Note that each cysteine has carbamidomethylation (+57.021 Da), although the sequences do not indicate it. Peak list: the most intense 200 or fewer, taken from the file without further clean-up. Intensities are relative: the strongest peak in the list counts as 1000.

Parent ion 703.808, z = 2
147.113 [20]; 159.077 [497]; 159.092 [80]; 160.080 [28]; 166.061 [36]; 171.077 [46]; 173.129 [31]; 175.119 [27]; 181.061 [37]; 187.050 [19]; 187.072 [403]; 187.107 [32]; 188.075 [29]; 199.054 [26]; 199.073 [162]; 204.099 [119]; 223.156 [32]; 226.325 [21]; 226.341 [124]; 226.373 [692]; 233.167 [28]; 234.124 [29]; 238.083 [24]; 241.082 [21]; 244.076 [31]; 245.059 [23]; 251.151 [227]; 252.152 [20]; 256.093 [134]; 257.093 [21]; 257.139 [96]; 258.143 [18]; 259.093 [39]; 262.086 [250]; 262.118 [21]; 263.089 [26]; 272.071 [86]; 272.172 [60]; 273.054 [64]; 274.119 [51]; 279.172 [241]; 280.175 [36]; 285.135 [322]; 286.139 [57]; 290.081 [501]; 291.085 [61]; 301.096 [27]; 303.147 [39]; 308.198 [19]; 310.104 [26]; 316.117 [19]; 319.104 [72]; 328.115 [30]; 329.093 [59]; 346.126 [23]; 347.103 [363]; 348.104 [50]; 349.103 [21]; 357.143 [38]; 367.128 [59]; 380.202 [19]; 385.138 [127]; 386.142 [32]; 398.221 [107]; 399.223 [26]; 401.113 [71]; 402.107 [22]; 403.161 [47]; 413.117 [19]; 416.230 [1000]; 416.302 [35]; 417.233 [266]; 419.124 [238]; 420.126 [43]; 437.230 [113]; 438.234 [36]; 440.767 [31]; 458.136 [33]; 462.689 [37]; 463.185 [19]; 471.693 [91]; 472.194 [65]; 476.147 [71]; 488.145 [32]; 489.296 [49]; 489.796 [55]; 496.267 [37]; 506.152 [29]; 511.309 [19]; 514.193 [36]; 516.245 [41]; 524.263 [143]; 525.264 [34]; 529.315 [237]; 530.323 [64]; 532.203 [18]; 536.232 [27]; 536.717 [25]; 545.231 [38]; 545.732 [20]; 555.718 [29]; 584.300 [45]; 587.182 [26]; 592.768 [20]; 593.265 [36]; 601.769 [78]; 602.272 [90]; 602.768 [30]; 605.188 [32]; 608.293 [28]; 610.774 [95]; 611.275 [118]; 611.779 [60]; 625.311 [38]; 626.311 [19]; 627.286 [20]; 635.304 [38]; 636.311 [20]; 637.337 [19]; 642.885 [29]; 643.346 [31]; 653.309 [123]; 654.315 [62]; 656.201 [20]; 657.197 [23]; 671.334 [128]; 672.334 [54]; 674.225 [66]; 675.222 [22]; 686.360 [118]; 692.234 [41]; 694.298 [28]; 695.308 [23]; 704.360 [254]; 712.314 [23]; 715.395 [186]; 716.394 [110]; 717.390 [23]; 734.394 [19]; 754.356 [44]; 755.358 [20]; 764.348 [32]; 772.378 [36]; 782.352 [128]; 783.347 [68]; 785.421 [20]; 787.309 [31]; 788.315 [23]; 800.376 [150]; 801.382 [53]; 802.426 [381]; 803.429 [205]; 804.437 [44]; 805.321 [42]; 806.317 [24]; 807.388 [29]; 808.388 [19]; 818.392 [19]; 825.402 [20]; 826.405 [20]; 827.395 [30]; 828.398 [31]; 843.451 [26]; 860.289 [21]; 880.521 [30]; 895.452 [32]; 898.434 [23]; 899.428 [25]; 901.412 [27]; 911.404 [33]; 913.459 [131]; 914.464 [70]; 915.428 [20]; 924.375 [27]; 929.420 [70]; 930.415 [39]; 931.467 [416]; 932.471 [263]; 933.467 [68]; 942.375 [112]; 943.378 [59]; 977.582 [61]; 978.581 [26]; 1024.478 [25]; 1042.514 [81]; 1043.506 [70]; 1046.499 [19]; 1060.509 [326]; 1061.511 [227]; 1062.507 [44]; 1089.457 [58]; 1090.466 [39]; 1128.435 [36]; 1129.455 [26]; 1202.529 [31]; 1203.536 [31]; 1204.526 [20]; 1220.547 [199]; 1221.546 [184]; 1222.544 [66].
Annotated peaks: 279.172 y2 +FI, 416.230 y3 +H, 529.315 y4 +I, 715.395 y5 +W, 802.426 y6 +S, 931.467 y7 +E, 1060.509 y8 +E, 1220.547 y9 +C, 610.774 y9++, 187.072 b2 +GE, 347.103 b3 +C, 476.147 b4 +E, 605.188 b5 +E, 1128.435 b9, 398.221 y3-H2O, 913.459 y7-H2O, 1202.529 y9-H2O, 601.769 y9-H2O++, 329.093 b3-H2O, 458.136 b4-H2O, 587.182 b5-H2O, 860.289 b7-H2O, 555.718 b9-H2O++, 159.077 a2, 319.104 a3, 223.156 internal IH-CO, 241.082 internal EE-H2O, 251.151 internal IH, 257.139 internal HF-CO, 259.093 internal EE, 262.086 internal EC-CO, 272.071 internal EC-H2O, 274.119 internal SW, 285.135 internal HF, 290.081 internal EC, 328.115 internal EES-H2O, 346.126 internal EES, 401.113 internal ECE-H2O, 403.161 internal ESW, 419.124 internal ECE, 437.230 internal WIH, 516.245 internal ESWI, 524.263 internal SWIH, 532.203 internal EESW, 584.300 internal WIHF, 159.092 immonium W, 160.080 a2 iso1, 188.075 b2 iso1, 252.152 internal IH iso1, 258.143 internal HF-CO iso1, 263.089 internal EC-CO iso1, 280.175 y2 iso1, 286.139 internal HF iso1, 291.085 internal EC iso1, 348.104 b3 iso1, 399.223 y3-H2O iso1, 417.233 y3 iso1, 420.126 internal ECE iso1, 438.234 internal WIH iso1, 525.264 internal SWIH iso1, 530.323 y4 iso1, 602.272 y9-H2O++ iso1, 602.768 y9-H2O++ iso2, 611.275 y9++ iso1, 611.779 y9++ iso2, 716.394 y5 iso1, 803.429 y6 iso1, 804.437 y6 iso2, 914.464 y7-H2O iso1, 932.471 y7 iso1, 933.467 y7 iso2, 1061.511 y8 iso1, 1062.507 y8 iso2, 1203.536 y9-H2O iso1, 1221.546 y9 iso1, 1222.544 y9 iso2
Rank 1: GECEESWIHFI (very strong)
Mods: only the fixed ones
Intensity explained: 62%
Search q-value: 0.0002
Source protein: Protein phosphatase 1 regulatory subunit 3D (PPP1R3D, O95685)
Organism: Homo sapiens
Neutral mass: 1405.601 Da

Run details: Sample source (organism): Homo sapiens. The sample: strain: MCF7; material: cells; extract: pan-14-3-3 immunoprecipitation. The protein sample was treated with trypsin for digestion. Run on Orbitrap Exploris 480, fragmented with HCD.